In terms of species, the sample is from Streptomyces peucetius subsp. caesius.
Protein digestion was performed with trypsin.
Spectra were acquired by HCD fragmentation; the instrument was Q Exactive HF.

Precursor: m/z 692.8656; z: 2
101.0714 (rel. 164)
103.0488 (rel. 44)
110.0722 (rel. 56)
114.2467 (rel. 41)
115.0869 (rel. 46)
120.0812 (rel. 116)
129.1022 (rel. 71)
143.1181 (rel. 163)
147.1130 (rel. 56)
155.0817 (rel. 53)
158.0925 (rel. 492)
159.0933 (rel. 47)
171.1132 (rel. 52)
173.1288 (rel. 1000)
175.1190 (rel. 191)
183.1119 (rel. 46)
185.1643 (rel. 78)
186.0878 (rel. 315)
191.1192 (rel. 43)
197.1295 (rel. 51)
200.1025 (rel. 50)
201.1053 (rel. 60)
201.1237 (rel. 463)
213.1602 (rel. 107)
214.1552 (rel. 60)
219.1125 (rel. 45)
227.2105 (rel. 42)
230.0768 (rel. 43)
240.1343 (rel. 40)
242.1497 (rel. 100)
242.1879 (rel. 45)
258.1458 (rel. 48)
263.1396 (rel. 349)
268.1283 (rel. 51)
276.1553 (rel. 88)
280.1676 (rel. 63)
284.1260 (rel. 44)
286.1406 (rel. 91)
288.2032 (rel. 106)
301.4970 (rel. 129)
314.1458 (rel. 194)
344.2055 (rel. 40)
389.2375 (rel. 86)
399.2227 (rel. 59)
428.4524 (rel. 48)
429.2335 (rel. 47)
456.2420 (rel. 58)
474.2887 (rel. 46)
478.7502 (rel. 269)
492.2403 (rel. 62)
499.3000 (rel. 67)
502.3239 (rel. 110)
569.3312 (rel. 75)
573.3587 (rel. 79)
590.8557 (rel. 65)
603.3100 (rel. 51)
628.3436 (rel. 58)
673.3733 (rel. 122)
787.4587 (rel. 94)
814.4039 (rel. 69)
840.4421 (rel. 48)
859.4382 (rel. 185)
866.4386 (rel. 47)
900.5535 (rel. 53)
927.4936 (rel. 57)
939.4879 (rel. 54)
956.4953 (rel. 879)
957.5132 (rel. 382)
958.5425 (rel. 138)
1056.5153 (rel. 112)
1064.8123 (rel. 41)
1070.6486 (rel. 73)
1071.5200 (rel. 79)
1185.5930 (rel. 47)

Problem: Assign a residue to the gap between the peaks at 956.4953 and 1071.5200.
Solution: The gap comes to 115.0247. The residue that fits is aspartate (D), residue mass 115.0269.

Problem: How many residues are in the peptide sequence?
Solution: Residue count: 12.

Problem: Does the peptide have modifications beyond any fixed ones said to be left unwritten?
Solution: None to report.

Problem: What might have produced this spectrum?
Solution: {"SILDPGEAQWLR": "confident"}

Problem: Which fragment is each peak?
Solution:
173.1288  a2
956.4953  y8
158.0925  y1-NH3
201.1237  b2
478.7502  y8 2+
175.1190  y1
859.4382  y7
101.0714  immonium Q
673.3733  y5
288.2032  y2
1071.5200  y9
155.0817  int PG
200.1025  int AQ
429.2335  b4
159.0933  immonium W
183.1119  b2-H2O
284.1260  int PGE
Likely co-fragmented peptide: IVMLLADEPNIR [z=2] - b2 213.1602, y4 499.3000, y5 628.3436, y7 814.4039, y8 927.4936